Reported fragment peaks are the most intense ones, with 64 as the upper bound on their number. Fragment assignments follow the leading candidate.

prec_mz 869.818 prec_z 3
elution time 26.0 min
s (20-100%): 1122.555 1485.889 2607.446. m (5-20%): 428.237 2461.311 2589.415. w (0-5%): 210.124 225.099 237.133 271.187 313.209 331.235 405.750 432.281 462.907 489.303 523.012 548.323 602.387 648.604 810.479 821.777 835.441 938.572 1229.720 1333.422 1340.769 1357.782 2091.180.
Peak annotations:
* 313.209 = b2
* 331.235 = y3
* 405.750 = y8(2+)
* 428.237 = b3
* 432.281 = y4
* 489.303 = y5
* 602.387 = y6
* 810.479 = y8
* 835.441 = b12(2+)
* 938.572 = y9
* 1122.555 = b8
* 1229.720 = y11
* 1340.769 = y12-17
* 1357.782 = y12
* 1485.889 = y13
* 2461.311 = b20
* 2607.446 = parent
Possible peptides:
#1 RRDQKWHDKQYKKAHLGTALK [high]
Formula: C116H187N39O30
Calculated mass: 2606.4306 Da
Share of listed intensity explained: 84%
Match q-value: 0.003
Source protein: Small ribosomal subunit protein uS12 (RPS23, P62266)
Position in protein: 17-37
Measured neutral mass: 2606.432 Da
Residues the ladder does not order: Q4-D8, Y11-K12, A14-H15, A19-L20

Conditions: The sample was prepared from Homo sapiens. Sample conditions: material: leukemic blasts; clinical group: acute myeloid leukemia; extract: MHC class I peptides. Keep in mind that nobody digested this sample with a protease before measuring it. The peptides were measured on Q Exactive HF.